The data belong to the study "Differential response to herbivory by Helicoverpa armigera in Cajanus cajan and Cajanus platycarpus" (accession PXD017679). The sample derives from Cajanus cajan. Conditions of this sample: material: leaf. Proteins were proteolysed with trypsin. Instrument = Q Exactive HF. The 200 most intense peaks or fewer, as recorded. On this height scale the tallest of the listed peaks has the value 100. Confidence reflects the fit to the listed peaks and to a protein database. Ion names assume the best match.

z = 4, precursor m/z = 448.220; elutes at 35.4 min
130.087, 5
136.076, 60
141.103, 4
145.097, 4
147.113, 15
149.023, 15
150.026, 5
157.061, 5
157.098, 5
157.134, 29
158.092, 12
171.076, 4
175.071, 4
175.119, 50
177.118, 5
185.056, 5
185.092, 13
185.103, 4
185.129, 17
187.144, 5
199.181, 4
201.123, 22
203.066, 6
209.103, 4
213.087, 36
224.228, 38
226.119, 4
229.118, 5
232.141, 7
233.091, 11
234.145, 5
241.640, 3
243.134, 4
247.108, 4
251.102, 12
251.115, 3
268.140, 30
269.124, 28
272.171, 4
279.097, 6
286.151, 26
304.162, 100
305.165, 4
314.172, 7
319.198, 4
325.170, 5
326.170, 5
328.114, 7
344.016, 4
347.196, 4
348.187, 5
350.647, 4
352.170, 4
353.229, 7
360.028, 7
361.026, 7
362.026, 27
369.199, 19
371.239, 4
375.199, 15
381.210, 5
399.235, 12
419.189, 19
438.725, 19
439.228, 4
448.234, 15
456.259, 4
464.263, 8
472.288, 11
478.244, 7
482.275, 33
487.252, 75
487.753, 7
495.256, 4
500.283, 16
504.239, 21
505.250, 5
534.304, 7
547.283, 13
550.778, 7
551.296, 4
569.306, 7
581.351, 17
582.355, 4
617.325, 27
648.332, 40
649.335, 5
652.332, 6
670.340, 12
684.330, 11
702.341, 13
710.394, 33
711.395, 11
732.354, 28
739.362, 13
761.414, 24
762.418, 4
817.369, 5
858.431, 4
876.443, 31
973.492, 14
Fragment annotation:
mz,ion
158.092,y1-NH3
175.071,int. SD-CO
175.119,y1
185.056,int. SD-H2O
185.092,int. DP-CO
201.123,int. DL-CO
203.066,int. SD
213.087,int. DP
229.118,int. DL
241.640,b4-H2O^2
268.140,b2-H2O
269.124,b2-NH3
286.151,b2
304.162,y2
305.165,y2 iso1
325.170,y8^3
326.170,int. PDL
328.114,int. DDP
371.239,a3
381.210,y6^2
399.235,b3
419.189,y3
438.725,y7^2
439.228,y7^2 iso1
472.288,a4
478.244,y8-H2O^2
482.275,b4-H2O
487.252,y8^2
487.753,y8^2 iso1
500.283,b4
547.283,y4
569.306,b5-H2O
648.332,y5
649.335,y5 iso1
670.340,int. PDLTKD
684.330,b6-H2O
702.341,b6
761.414,y6
762.418,y6 iso1
817.369,b7
858.431,y7-H2O
876.443,y7
973.492,y8
Possible sequences: {"ERLTSDDPDLTKDER": 0.99}
Chemical formula: C72H120N22O31 | Intensity explained: 55% | Bond coverage: 12 of 14 | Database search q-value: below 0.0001 | Precursor neutral mass: 1788.851 Da | Residues whose order the peaks leave open: E1-R2, S5-D6